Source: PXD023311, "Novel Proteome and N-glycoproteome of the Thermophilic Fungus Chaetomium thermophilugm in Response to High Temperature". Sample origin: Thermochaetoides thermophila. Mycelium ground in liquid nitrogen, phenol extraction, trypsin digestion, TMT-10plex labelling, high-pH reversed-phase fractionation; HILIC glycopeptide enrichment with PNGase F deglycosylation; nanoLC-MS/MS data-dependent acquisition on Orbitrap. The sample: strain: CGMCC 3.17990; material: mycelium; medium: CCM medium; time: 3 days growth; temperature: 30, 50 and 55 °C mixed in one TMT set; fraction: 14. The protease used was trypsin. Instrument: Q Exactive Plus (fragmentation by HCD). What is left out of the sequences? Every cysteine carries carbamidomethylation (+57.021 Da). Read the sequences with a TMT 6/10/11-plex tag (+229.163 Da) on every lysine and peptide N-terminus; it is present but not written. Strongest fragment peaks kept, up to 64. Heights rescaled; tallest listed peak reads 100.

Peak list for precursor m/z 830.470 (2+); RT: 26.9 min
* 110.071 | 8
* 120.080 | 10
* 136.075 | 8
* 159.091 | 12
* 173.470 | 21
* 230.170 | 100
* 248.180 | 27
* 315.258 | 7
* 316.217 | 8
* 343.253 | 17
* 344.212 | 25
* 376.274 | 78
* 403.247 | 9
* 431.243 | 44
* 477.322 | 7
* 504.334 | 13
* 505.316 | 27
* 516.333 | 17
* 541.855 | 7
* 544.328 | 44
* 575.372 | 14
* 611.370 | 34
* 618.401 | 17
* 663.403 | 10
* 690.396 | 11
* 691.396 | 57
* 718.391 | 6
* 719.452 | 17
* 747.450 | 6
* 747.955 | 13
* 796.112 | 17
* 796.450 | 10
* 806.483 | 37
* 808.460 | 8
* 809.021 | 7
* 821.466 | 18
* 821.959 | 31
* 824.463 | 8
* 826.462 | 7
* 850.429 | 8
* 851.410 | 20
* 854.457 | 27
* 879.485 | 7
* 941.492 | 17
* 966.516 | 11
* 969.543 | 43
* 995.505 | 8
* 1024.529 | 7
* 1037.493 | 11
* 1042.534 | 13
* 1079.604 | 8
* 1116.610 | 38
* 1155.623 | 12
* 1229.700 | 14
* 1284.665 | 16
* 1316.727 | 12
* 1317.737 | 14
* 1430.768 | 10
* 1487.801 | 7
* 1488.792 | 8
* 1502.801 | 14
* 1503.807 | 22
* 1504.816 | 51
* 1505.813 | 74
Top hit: NSLFYSTLEK (99%)
Formula: C71[13C]8H124N14[15N]2O22
Calculated monoisotopic mass: 1658.9285 Da
Explained intensity: 60%
Backbone bonds with an ion: 9 of 9
Precursor neutral mass: 1658.925 Da
Residues the ladder does not order: none
What each peak is: 376.274 y1, 505.316 y2, 618.401 y3, 719.452 y4, 806.483 y5, 969.543 y6, 1116.610 y7, 1229.700 y8, 1316.727 y9, 344.212 b1, 431.243 b2, 544.328 b3, 691.396 b4, 854.457 b5, 941.492 b6, 1042.534 b7, 1155.623 b8, 1284.665 b9, 1024.529 b7-H2O, 316.217 a1, 403.247 a2, 516.333 a3, 663.403 a4, 826.462 a5, 821.466 p-H2O^2+, 821.959 p-NH3^2+, 120.080 imm(F), 136.075 imm(Y), 230.170 whole tag, 1317.737 y9 isotope